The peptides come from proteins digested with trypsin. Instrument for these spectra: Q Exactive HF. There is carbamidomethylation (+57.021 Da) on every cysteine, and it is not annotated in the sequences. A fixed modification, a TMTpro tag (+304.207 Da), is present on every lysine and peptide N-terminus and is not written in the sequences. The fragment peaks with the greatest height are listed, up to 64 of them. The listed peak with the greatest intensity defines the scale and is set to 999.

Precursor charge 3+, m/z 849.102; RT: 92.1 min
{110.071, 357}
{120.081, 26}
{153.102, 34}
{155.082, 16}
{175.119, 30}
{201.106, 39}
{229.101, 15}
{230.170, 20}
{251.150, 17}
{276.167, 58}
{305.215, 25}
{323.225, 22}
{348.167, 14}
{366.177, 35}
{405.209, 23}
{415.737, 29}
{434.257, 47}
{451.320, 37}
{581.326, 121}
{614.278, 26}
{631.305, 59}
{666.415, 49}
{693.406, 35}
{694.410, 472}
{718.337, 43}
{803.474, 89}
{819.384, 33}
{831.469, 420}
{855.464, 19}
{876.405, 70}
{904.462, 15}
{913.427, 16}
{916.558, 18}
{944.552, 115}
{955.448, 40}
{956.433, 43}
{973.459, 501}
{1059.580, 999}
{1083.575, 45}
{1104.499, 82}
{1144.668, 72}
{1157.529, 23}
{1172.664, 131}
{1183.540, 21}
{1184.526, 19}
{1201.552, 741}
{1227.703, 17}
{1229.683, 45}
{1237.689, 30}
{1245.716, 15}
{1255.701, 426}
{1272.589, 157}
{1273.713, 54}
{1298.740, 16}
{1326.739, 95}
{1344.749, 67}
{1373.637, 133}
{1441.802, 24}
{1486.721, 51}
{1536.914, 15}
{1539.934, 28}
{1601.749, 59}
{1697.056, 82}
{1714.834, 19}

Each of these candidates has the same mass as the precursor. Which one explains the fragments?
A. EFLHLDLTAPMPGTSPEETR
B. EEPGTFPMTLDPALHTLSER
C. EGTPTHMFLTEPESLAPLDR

A, which is EFLHLDLTAPMPGTSPEETR.

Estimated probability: 0.99
Peak annotations: y1 +R = 175.119 | y2 +T = 276.167 | y3 +E = 405.209 | y5 +PE = 631.305 | y6 +S = 718.337 | y7 +T = 819.384 | y8 +G = 876.405 | y9 +P = 973.459 | y10 +M = 1104.499 | y11 +P = 1201.552 | y12 +A = 1272.589 | y13 +T = 1373.637 | y14 +L = 1486.721 | y15 +D = 1601.749 | y16 +L = 1714.834 | b1 +E = 434.257 | b2 +F = 581.326 | b3 +L = 694.410 | b4 +H = 831.469 | b5 +L = 944.552 | b6 +D = 1059.580 | b7 +L = 1172.664 | b8 +T = 1273.713 | b9 +A = 1344.749 | b10 +P = 1441.802 | y5-NH3 = 614.278 | y9-H2O = 955.448 | y9-NH3 = 956.433 | y11-H2O = 1183.540 | y11-NH3 = 1184.526 | b8-H2O = 1255.701 | b9-H2O = 1326.739 | a3 = 666.415 | a4 = 803.474 | a5 = 916.558 | a7 = 1144.668 | a8 = 1245.716 | internal PG = 155.082 | internal PM-CO = 201.106 | internal PM = 229.101 | internal LH = 251.150 | internal HLD = 366.177 | imm. H = 110.071 | imm. F = 120.081 | cleaved tag = 305.215